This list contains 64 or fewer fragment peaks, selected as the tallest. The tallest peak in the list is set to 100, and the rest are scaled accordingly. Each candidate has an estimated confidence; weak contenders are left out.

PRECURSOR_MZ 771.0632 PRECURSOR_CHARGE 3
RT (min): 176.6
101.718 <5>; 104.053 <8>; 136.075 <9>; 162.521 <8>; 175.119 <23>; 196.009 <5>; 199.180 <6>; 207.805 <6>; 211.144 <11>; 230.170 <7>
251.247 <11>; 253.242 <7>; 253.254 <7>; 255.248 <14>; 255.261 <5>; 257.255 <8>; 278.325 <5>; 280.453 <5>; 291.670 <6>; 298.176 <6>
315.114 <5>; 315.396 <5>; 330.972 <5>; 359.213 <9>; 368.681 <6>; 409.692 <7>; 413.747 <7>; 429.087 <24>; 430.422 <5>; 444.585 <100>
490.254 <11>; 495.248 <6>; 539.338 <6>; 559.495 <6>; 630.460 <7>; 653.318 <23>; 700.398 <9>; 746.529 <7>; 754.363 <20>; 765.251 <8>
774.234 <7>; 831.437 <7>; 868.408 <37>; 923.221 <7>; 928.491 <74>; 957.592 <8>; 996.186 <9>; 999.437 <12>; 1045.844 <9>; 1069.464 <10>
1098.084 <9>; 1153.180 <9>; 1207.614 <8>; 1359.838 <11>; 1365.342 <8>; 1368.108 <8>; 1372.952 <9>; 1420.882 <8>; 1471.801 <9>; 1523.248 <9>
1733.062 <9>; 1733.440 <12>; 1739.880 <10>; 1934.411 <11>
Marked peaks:
y1	175.119
y6	700.398
y7	831.437
y8	928.491
b1	359.213
b2	490.254
b3	653.318
b4	754.363
b5	868.408
internal SPI	298.176
Imm-M	104.053
Imm-Y	136.075
tag ion	230.170
Rank 1: (tmt)-EMYTNMSALIPMSPIIDR
Posterior probability: 99%
Modifications: a TMT 6/10/11-plex tag on the N-terminus
Observed mass: 2310.168 Da
Order taken from the database: M6-I10, S13-D17

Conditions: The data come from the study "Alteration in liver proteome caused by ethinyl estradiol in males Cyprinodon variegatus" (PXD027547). Taxonomy: Cyprinodon variegatus. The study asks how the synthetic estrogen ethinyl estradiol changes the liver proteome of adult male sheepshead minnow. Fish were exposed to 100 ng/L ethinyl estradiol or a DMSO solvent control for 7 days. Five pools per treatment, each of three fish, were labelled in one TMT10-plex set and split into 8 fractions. Recorded for this sample: run type: fraction series; material: liver; sex: male; TMT mix: 5 ethinyl estradiol 100 ng/L pools and 5 solvent control (DMSO) pools; time: 7 days exposure. For digestion, trypsin was used. MS/MS acquired on LTQ Orbitrap Elite.